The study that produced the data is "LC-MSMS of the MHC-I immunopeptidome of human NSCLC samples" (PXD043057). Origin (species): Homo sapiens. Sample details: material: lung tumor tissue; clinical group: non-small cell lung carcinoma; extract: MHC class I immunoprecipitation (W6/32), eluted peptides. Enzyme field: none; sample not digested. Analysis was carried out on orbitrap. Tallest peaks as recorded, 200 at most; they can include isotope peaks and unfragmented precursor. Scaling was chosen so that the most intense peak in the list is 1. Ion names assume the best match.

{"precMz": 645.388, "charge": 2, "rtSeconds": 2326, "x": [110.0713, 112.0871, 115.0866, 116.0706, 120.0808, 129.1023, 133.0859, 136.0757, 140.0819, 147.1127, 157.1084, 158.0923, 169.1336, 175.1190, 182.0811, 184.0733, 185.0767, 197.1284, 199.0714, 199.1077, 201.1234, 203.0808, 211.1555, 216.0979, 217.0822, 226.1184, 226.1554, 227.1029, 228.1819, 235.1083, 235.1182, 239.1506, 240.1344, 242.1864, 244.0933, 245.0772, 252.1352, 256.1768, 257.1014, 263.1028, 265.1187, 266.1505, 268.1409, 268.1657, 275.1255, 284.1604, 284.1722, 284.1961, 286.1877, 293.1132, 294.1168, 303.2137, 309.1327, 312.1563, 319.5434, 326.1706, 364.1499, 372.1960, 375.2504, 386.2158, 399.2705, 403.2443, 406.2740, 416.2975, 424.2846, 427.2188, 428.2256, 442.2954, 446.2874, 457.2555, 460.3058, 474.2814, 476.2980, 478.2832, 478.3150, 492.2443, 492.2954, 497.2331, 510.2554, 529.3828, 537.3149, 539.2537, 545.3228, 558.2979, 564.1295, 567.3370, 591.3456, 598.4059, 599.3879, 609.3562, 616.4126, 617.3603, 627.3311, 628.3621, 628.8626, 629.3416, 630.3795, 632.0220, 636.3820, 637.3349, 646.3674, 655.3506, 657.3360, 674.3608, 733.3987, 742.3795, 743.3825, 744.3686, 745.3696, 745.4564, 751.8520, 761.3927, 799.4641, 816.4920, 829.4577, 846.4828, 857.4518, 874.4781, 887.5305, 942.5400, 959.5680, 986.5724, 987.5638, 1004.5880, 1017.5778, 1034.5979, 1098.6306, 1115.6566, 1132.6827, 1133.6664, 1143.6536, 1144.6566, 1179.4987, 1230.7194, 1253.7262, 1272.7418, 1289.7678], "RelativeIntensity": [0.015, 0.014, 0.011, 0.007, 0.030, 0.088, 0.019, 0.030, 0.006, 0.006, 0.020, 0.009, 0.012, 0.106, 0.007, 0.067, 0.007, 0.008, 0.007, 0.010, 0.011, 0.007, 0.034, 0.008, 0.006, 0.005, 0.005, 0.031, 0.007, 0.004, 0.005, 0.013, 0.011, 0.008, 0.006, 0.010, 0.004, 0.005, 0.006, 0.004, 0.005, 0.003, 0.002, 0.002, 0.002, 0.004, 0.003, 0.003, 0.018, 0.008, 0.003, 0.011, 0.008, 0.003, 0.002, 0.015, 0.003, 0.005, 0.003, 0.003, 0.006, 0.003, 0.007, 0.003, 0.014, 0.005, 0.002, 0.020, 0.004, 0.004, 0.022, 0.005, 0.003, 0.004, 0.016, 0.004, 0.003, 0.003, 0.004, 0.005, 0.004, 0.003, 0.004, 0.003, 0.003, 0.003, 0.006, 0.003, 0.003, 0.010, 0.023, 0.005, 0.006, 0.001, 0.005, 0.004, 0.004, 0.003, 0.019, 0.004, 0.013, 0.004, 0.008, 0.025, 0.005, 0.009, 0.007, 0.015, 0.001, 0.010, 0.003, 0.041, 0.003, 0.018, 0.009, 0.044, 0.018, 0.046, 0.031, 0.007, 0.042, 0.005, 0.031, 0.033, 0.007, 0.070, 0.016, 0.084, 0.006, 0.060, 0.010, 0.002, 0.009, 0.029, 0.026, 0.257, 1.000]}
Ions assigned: 175.1190 (y1 +R), 303.2137 (y2 +K), 416.2975 (y3 +I), 529.3828 (y4 +I), 616.4126 (y5 +S), 745.4564 (y6 +E), 816.4920 (y7 +A), 887.5305 (y8 +A), 1034.5979 (y9 +F), 1133.6664 (y10 +V), 567.3370 (y10^2), 256.1768 (b2 +RV), 403.2443 (b3 +F), 474.2814 (b4 +A), 545.3228 (b5 +A), 674.3608 (b6 +E), 761.3927 (b7 +S), 874.4781 (b8 +I), 987.5638 (b9 +I), 1115.6566 (b10 +K), 157.1084 (y1-H2O), 158.0923 (y1-NH3), 286.1877 (y2-NH3), 399.2705 (y3-NH3), 598.4059 (y5-H2O), 599.3879 (y5-NH3), 799.4641 (y7-NH3), 1017.5778 (y9-NH3), 239.1506 (b2-NH3), 386.2158 (b3-NH3), 457.2555 (b4-NH3), 657.3360 (b6-NH3), 744.3686 (b7-NH3), 372.1960 (b7-H2O^2), 857.4518 (b8-NH3), 1098.6306 (b10-NH3), 228.1819 (a2), 375.2504 (a3), 446.2874 (a4), 646.3674 (a6), 733.3987 (a7), 846.4828 (a8), 959.5680 (a9), 636.3820 (precursor-H2O^2), 1289.7678 (precursor), 112.0871 (R-NH3 immonium), 120.0808 (F immonium), 745.3696 (b7-NH3 13C)
Best match: RVFAAESIIKR (near certain)
Modified residues: none
Chemical formula: C58H100N18O15
Monoisotopic mass: 1288.7616 Da
Intensity explained: 63%
Bonds covered: 10 of 10
Protein match: Chromobox protein homolog 6 (CBX6, O95503)
Protein positions: 9-19
Measured neutral mass: 1288.761 Da